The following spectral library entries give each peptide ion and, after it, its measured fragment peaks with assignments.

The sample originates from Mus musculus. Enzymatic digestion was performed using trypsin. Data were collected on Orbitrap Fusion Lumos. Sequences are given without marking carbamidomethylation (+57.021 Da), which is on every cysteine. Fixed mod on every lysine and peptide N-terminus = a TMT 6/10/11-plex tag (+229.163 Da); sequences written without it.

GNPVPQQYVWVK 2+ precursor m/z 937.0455
136.076 (5) immonium Y
159.092 (8) immonium W
169.134 (4) int. PV-CO
176.160 (3)
186.153 (3)
188.160 (5)
197.129 (2) int. PV
198.124 (3) int. PQ-CO
226.119 (24) int. PQ
230.171 (48) cleaved tag
243.146 (6)
248.181 (3)
257.125 (2) int. QQ
259.197 (6) a1
264.135 (2) int. QY-CO
277.119 (3)
286.156 (2) int. VW
287.192 (23) b1
292.130 (5) int. QY
294.146 (2)
326.183 (2)
337.152 (3)
354.178 (36) int. PQQ
356.214 (5)
373.241 (31) a2
376.277 (42) y1
391.199 (6) int. QYV
400.233 (3)
401.236 (100) b2
403.162 (3)
454.299 (3)
470.294 (7) a3
472.220 (2)
475.345 (26) y2
475.768 (2)
489.247 (9)
498.289 (56) b3
500.216 (4)
517.242 (21) int. PQQY
552.336 (5)
569.362 (57) a4
580.331 (5) b4-NH3
588.316 (7)
597.357 (65) b4
599.284 (4)
616.311 (12) int. PQQYV
661.426 (39) y3
711.437 (2)
758.402 (2)
760.494 (13) y4
774.396 (3)
794.475 (3) a6
802.390 (5) int. PQQYVW
822.470 (8) b6
901.459 (3)
922.533 (3) a7
923.556 (9) y5
950.527 (9) b7
1034.592 (3) y6-NH3
1051.616 (4) y6
1085.596 (3) a8
1113.591 (6) b8
1212.660 (4) b9
1276.728 (16) y8
Match probability: 0.99

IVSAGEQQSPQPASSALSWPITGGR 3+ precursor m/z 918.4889
141.103 (19) int. PA-CO
158.093 (9) y1-NH3
159.077 (9) int. SA
159.092 (11) immonium W
169.097 (28) int. PA
175.119 (19) y1
183.149 (16) int. PI-CO
187.072 (16) int. GE
198.088 (9)
198.124 (17) int. PQ-CO
199.072 (9)
211.145 (10) int. PI
226.119 (59) int. PQ
228.098 (8)
230.171 (51) cleaved tag
238.119 (13) int. PAS-H2O
240.098 (19)
248.181 (8)
256.130 (21) int. PAS
257.125 (9) int. QQ
289.163 (14) y3
312.192 (11) int. PIT
315.260 (34) a1
325.152 (12)
327.131 (8)
343.255 (72) b1
373.184 (14) y4-NH3
390.211 (16) y4
396.189 (13)
414.199 (10) int. PASSA
414.329 (9) a2
442.324 (62) b2
511.345 (14) b3-H2O
529.357 (57) b3
540.315 (10)
572.399 (14) a4
582.383 (14) b4-H2O
583.322 (21) y6-NH3
600.349 (100) y6
600.394 (58) b4
657.416 (68) b5
758.464 (30) a6
786.459 (75) b6
803.486 (19)
873.461 (46) y8
886.523 (14) a7
914.518 (52) b7
931.544 (17)
986.545 (24) y9
1014.584 (8) a8
1042.577 (34) b8
1057.584 (13) y10
1101.614 (11) a9
1111.599 (14) b9-H2O
1129.610 (28) b9
1144.616 (16) y11
1231.649 (17) y12
1232.651 (18) y12 13C
1302.687 (11) y13
1354.721 (9) b11
1382.729 (7)
1399.739 (56) y14
1400.742 (57) y14 13C
1624.853 (13) y16
Match probability: 0.99

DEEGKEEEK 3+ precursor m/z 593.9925
155.126 (6)
158.093 (4)
159.133 (4)
173.150 (6)
175.119 (17)
175.156 (4)
176.160 (7)
188.160 (8)
230.170 (78) cleaved tag
248.181 (5)
273.213 (5)
345.198 (26) b1
376.276 (22) y1
446.245 (8) a2
474.240 (15) b2
495.288 (7)
505.319 (16) y2
509.285 (7) b5++
529.273 (20)
559.809 (6)
573.807 (8) b6++
575.288 (7) a3
587.988 (6) precursor-H2O+++
589.346 (15) y6++
603.283 (16) b3
624.330 (5)
634.361 (14) y3
638.327 (9) b7++
653.867 (10) y7++
658.362 (13)
660.305 (6) b4
677.331 (8)
680.827 (5)
688.851 (5)
702.849 (12) b8++
709.383 (6) y8-H2O++
711.854 (19)
715.384 (6)
718.388 (17) y8++
763.404 (13) y4
775.902 (20)
802.415 (6)
802.910 (17)
811.420 (50)
811.921 (100)
899.430 (4)
989.479 (5)
1020.557 (5)
1029.501 (6)
1118.519 (4)
1247.564 (5)
1249.575 (4)
1278.645 (4)
1279.645 (5)
1393.670 (6)
1395.677 (5)
1446.683 (4)
1447.683 (8)
1452.707 (4)
1453.702 (5)
1463.705 (15)
1465.704 (25)
1469.727 (18)
1471.720 (17)
Match probability: 0.99